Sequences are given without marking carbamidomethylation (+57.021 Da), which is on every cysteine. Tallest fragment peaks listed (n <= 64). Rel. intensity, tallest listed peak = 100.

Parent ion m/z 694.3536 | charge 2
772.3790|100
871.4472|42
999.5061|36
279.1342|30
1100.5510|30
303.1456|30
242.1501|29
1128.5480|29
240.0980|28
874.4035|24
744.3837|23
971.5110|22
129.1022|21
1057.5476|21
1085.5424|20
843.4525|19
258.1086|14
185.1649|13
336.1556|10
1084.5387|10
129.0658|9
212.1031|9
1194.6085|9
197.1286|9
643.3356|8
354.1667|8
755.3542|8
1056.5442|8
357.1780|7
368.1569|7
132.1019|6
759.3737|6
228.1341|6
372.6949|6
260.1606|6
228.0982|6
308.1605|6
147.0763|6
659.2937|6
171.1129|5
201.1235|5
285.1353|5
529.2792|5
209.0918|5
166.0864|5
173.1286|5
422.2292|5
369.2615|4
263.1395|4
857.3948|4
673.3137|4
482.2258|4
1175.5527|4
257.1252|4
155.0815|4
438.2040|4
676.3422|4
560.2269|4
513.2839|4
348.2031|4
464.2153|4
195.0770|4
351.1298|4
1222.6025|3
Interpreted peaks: 132.10 (y1 +L), 260.16 (y2 +Q), 1175.55 (y9), 369.26 (b3 +VIR), 643.34 (b5 +CN), 772.38 (b6 +E), 871.45 (b7 +V), 999.51 (b8 +Q), 1128.55 (b9 +E), 242.15 (y2-H2O), 755.35 (b6-NH3), 185.16 (a2), 744.38 (a6), 843.45 (a7), 971.51 (a8), 1100.55 (a9), 357.18 (int. EVQ), 560.23 (int. RCNE)
Best hit: VIRCNEVQEQL, probability 0.99
Modified residues: only the fixed ones; Chemical formula: C57H98N18O20S; Share of listed intensity explained: 49%; Bonds covered: 8 of 10; Protein: 26S proteasome non-ATPase regulatory subunit 6 (rpn-7, Q20585); Position in protein: 254-264; Cleavage: one end was not made by the enzyme; Order not shown by the fragments: V1-I2, C4-N5

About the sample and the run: Sample from Caenorhabditis elegans. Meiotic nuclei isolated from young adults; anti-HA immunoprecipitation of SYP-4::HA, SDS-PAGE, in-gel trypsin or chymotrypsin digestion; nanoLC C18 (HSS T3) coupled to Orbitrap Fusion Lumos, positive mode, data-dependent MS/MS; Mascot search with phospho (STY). Conditions of this sample: strain: syp-4::ha(ie29); gfp::cosa-1(meIs8); genotype: HA-tagged SYP-4, GFP-tagged COSA-1; material: meiotic nuclei from germline; time: young adult (48 hours after L1); medium: peptone-enriched nematode growth medium with E. coli OP50; treatment: bait: anti-HA antibody (SYP-4::HA); extract: anti-HA immunoprecipitation, in-gel digestion. The digest was prepared with chymotrypsin.